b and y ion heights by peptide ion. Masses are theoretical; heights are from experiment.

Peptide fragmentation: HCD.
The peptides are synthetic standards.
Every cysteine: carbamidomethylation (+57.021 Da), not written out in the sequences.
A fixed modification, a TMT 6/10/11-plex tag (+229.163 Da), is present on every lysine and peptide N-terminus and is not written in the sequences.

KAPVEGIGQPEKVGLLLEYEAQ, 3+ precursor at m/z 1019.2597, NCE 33
147.076 47 y1
218.114 50 y2
294.218 2 b1^2+
329.736 6 b2^2+
347.156 6 y3
378.263 1 b3^2+
427.797 8 b4^2+
492.318 21 b5^2+
510.219 11 y4
520.829 26 b6^2+
577.371 36 b7^2+
587.428 13 b1
605.882 29 b8^2+
639.262 3 y5
658.465 14 b2
669.911 100 b9^2+
718.437 1 b10^2+
752.346 2 y6
782.959 7 b11^2+
854.586 5 b4
859.482 3 y13^2+
961.588 23 b12^2+
983.629 8 b5
1011.122 26 b13^2+
1035.536 1 y9
1039.632 13 b14^2+
1040.651 6 b6
1096.175 28 b15^2+
1152.717 32 b16^2+
1153.734 15 b7
1209.259 18 b17^2+
1210.756 6 b8
1273.780 29 b18^2+
1338.815 12 b9
1355.312 6 b19^2+
1419.833 12 b20^2+
1564.910 2 b11
1717.957 2 y13

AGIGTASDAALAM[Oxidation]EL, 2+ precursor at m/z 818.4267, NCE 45
132.102 11 y1
301.207 36 b1
358.229 62 b2
408.180 4 y3
471.313 52 b3
528.334 48 b4
629.382 62 b5
700.419 30 b6
787.451 7 b7
902.478 100 b8
973.515 39 b9
1044.552 22 b10

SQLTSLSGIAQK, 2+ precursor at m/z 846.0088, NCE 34
317.202 50 b1
376.276 83 y1
445.261 100 b2
504.334 75 y2
558.345 67 b3
575.371 100 y3
659.393 58 b4
688.456 25 y4
745.477 58 y5
746.425 58 b5
832.509 83 y6
859.509 42 b6
945.593 25 y7
946.541 33 b7
1003.562 33 b8
1032.625 42 y8
1116.646 33 b9
1133.673 42 y9
1187.683 17 b10
1246.757 17 y10
1315.742 8 b11

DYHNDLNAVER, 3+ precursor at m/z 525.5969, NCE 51
175.119 39 y1
304.162 6 y2
323.163 6 b3^2+
345.197 100 b1
380.185 5 b4^2+
403.230 4 y3
437.698 6 b5^2+
474.267 6 y4
508.260 47 b2
588.310 8 y5
645.319 5 b3
701.394 4 y6
816.421 1 y7
930.464 1 y8